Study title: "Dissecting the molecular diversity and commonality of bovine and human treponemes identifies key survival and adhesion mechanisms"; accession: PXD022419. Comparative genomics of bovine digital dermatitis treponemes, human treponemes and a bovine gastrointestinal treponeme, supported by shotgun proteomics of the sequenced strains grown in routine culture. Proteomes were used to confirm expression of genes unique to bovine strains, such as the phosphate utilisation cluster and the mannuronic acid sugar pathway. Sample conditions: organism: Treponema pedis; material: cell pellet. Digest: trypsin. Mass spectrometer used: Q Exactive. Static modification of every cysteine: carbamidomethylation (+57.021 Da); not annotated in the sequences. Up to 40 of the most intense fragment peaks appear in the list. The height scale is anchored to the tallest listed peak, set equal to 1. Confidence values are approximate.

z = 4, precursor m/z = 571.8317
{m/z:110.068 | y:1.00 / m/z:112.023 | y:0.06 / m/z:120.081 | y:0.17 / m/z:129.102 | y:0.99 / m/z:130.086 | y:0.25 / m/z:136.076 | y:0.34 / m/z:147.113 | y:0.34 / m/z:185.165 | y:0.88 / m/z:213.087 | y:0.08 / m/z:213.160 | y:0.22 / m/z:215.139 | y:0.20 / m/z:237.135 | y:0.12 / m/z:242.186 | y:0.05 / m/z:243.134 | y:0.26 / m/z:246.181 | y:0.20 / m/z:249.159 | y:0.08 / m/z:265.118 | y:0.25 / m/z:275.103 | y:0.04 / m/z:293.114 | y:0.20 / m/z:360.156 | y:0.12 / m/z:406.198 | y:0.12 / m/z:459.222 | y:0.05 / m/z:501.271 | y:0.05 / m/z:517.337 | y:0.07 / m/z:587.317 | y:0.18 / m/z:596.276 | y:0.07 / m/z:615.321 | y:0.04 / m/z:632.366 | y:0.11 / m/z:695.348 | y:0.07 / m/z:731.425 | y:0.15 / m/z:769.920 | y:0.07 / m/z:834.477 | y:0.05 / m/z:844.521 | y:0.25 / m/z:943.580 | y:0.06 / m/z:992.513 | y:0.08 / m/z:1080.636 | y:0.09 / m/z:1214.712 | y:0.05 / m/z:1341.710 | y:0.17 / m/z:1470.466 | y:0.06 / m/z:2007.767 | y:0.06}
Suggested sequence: VLEYIKPDFVHVLVDGTIVK
Match confidence: near certain
PTMs: none
Error: +4.3 ppm
Share of listed intensity explained: 77%
Cleavages seen: 10 of 19
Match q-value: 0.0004
Measured neutral mass: 2283.298 Da
Stretches of unproven order: V1-L2, E3-K6, P7-V10, G16-I18
Peak annotations: 147.113 y1; 246.181 y2; 517.337 y5; 632.366 y6; 731.425 y7; 844.521 y8; 943.580 y9; 1080.636 y10; 769.920 y14++; 213.160 b2; 1341.710 b11; 129.102 y1-H2O; 130.086 y1-NH3; 185.165 a2; 213.087 int PD; 215.139 int TI; 237.135 int VH; 242.186 int IK; 243.134 int LE; 265.118 int EY-CO; 275.103 int EY-H2O; 293.114 int EY; 360.156 int PDF; 406.198 int LEY; 459.222 int PDFV; 695.348 int PDFVHV; 120.081 immonium F; 136.076 immonium Y